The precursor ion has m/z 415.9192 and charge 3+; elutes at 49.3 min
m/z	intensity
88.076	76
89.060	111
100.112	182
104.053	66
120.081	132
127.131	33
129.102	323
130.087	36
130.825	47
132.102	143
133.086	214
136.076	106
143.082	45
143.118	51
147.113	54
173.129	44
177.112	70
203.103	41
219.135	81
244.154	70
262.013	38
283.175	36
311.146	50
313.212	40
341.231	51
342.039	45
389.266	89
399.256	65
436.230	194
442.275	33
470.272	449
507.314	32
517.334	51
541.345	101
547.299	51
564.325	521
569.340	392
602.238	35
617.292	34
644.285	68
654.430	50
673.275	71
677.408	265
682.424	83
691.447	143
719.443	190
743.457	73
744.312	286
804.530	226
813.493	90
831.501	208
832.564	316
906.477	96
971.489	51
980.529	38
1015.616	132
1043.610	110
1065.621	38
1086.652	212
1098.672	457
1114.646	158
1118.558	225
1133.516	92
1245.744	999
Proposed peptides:
1. RLAEVIKNRF	near certain
Chemical formula: C56H96N18O14
Mass error: +0.3 ppm
Explained intensity: 37%
Bonds covered: 5 of 9
Source protein: Ubiquitin carboxyl-terminal hydrolase 19 (USP19, O94966)
Organism: Homo sapiens
Observed mass: 1244.736 Da
Residues whose order the peaks leave open: R1-A3, N8-F10
Fragment ions: 120.081 Imm-F, 341.231 b3+, 436.230 y3+, 442.275 a4+, 470.272 b4+, 541.345 a5+, 547.299 y4-NH3+, 564.325 y4+, 569.340 b5+, 654.430 a6+, 677.408 y5+, 682.424 b6+, 1245.744 p+

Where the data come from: Source species: Homo sapiens. Conditions of this sample: material: lung tumor tissue; clinical group: non-small cell lung carcinoma; extract: MHC class I immunoprecipitation (W6/32), eluted peptides. Take into account that no protease digestion was applied to these peptides. The mass spectrometer used for acquisition was orbitrap.